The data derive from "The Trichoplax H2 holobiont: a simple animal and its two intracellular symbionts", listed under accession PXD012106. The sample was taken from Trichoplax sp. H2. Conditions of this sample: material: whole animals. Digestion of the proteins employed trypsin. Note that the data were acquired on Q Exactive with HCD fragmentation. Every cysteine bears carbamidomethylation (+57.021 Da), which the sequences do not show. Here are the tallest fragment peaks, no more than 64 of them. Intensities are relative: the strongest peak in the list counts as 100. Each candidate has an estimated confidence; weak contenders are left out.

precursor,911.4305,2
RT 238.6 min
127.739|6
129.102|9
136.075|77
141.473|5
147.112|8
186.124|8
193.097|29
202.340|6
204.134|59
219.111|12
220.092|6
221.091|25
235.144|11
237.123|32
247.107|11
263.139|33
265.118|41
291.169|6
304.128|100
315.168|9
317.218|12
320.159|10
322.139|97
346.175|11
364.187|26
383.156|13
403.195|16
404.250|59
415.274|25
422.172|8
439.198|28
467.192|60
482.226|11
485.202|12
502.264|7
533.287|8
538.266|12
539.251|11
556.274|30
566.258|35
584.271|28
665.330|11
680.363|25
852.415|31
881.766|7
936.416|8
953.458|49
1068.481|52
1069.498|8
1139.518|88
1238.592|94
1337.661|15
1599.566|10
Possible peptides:
1) GYTYVVADTGDFESIGK	0.99
Modifications: none | Theoretical neutral mass: 1820.8469 Da | Error: -0.2 ppm | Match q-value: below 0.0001 | Protein match: Transaldolase (TRIADDRAFT_38460, B3SBL6) | Protein positions: 10-26 | Measured neutral mass: 1820.846 Da | Order taken from the database: G1-Y2, G10-D11
Marked peaks: 304.128 -> b3-H2O, 322.139 -> b3, 1238.592 -> y12, 1139.518 -> y11, 136.075 -> imm. Y, 467.192 -> b4-H2O, 404.250 -> y4, 204.134 -> y2, 1068.481 -> y10, 953.458 -> y9, 265.118 -> internal YT, 566.258 -> b5-H2O, 263.139 -> internal YV, 237.123 -> internal YT-CO, 852.415 -> y8, 556.274 -> a5, 193.097 -> a2, 584.271 -> b5, 364.187 -> internal TYV, 680.363 -> y6, 221.091 -> b2, 1337.661 -> y13, 485.202 -> b4, 317.218 -> y3, 665.330 -> b6-H2O, 247.107 -> internal YT-H2O, 235.144 -> internal YV-CO, 346.175 -> internal TYV-H2O, 129.102 -> y1-H2O, 186.124 -> y2-H2O, 533.287 -> y5, 147.112 -> y1